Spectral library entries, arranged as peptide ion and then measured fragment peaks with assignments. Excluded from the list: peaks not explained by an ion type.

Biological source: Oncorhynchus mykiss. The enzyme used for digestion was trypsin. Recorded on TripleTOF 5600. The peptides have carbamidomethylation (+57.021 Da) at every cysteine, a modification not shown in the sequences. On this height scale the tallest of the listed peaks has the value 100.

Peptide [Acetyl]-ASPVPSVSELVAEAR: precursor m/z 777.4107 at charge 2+
246.156 7 y2
270.151 7 a3
280.128 9 b3-H2O
298.140 11 b3
330.171 7 int(SEL)
446.244 9 y4
545.300 10 y5
658.380 7 y6
874.471 22 y8
973.546 18 y9
1060.582 11 y10
1090.592 20 b11-H2O
1139.616 7 y11-H2O
1157.630 100 y11
1353.750 9 y13
Conf.: 99%